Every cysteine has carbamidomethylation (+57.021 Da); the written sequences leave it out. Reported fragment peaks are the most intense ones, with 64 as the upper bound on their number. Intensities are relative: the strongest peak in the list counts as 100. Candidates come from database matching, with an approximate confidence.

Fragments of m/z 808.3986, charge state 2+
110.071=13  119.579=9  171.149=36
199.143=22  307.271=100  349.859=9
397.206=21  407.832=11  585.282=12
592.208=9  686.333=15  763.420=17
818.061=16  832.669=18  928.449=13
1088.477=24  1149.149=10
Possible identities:
  VVESICELTSTYSK: 90%
Molecular formula: C69H114N16O26S | Calculated mass: 1614.7811 Da | Share of listed intensity explained: 40% | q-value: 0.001
Peak annotations: {"a2": 171.149, "y9": 1088.477, "b2": 199.143, "y3": 397.206, "y6": 686.333, "y8": 928.449, "y5": 585.282}

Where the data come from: Sample source (organism): Ixodes ricinus. Pooled ticks were crushed in PBS with protease inhibitor, then reduced, alkylated and cleaned by SP3. Trypsin/Lys-C digest; nano C18 LC with a 66 min gradient; Q Exactive data-dependent acquisition, top 12. Sample conditions: material: whole tick protein extract (pooled ticks). The peptides result from digestion with trypsin. The spectra come from Q Exactive HF, and fragmentation was by HCD.